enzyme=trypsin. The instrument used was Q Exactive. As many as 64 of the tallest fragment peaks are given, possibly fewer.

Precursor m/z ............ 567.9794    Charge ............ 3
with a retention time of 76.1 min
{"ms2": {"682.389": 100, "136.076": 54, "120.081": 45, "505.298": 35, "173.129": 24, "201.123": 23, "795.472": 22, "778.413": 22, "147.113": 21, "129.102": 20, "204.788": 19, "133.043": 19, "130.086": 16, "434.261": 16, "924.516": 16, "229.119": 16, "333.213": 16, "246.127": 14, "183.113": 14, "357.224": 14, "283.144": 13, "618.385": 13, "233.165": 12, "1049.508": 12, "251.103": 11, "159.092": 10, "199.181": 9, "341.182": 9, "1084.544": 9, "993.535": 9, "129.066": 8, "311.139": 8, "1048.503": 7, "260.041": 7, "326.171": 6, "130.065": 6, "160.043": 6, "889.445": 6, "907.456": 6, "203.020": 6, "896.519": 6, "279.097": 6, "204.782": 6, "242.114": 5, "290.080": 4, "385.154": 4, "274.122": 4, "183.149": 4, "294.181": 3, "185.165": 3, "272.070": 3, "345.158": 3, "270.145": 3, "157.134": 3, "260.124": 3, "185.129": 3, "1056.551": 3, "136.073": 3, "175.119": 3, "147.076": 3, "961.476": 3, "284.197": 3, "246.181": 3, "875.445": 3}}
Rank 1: SIRPLDIEC[Carbamidomethyl]IATSVK - 0.99
PTMs: carbamidomethylation on C9
Molecular formula: C73H128N20O24S
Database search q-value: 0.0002
Residues whose order the peaks leave open: S1-I2, P4-D6
Fragment assignments:
y1-H2O: 129.102
y1-NH3: 130.086
imm C(cam): 133.043
y1: 147.113
int IA-CO: 157.134
a2: 173.129
b2-H2O: 183.113
int IA: 185.129
b2: 201.123
int LD: 229.119
int ATS-H2O: 242.114
int C[Carbamidomethyl]I-CO: 246.127
y2: 246.181
int ATS: 260.124
int EC[Carbamidomethyl]-H2O: 272.070
int C[Carbamidomethyl]I: 274.122
int EC[Carbamidomethyl]: 290.080
int PLD: 326.171
y3: 333.213
int C[Carbamidomethyl]IA: 345.158
b3: 357.224
y4: 434.261
y5: 505.298
y6: 618.385
b6: 682.389
y7: 778.413
b7: 795.472
y8-H2O: 889.445
a8: 896.519
y8: 907.456
b8: 924.516
a9: 1056.551
b9: 1084.544